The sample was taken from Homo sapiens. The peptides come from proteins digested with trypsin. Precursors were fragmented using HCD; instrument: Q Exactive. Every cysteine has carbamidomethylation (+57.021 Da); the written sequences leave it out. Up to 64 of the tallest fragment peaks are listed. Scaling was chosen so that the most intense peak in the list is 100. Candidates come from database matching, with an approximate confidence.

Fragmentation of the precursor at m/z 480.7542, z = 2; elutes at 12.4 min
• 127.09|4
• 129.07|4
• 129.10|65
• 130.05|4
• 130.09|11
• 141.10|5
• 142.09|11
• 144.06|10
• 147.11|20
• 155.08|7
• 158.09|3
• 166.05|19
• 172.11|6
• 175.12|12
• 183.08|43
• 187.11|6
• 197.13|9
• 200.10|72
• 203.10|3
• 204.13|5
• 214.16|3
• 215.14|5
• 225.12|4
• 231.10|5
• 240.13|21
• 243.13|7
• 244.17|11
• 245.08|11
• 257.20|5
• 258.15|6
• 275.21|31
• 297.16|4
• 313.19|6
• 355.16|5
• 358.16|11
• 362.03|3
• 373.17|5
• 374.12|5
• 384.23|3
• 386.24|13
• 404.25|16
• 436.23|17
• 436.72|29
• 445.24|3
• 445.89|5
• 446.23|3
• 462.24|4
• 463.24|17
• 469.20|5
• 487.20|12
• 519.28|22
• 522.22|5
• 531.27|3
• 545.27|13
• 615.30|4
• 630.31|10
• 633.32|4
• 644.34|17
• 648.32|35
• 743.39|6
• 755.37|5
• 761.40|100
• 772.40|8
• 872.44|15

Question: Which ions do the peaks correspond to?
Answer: y6 761.40, b2 200.10, y1-H2O 129.10, b2-NH3 183.08, y5 648.32, y2 275.21, y7-NH3(2+) 436.72, y4 519.28, internal EK-H2O 240.13, y1 147.11, y7-H2O(2+) 436.23, y3 404.25, y7-NH3 872.44, y3-H2O 386.24, internal LEN[+0.9840]E 487.20, internal LEN[+0.9840] 358.16, internal EN[+0.9840] 245.08, y1-NH3 130.09, y5-H2O 630.31, internal LE 243.13, internal EK 258.15, a2 172.11, b3 313.19, y6-H2O 743.39, internal N[+0.9840]EK-H2O 355.16, internal LE-CO 215.14, internal EN[+0.9840]E 374.12, internal N[+0.9840]EK 373.17, y2-H2O 257.20, internal LE-H2O 225.12, y7(2+) 445.24

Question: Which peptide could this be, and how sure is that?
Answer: AQLEN[+0.9840]EKK
Estimated confidence: confident, 99%

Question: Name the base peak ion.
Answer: m/z 761.40 = y6; the last 6 residues (LENEKK), charge 1+.

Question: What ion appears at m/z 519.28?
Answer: The signal at m/z 519.28 is annotated y4: the last 4 residues (NEKK), charge 1+.

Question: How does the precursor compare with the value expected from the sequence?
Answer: Taking 480.7535 as the calculated m/z, the error equals +1.5 ppm.

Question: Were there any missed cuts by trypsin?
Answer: The enzyme failed to cut after K7, giving a count of 1.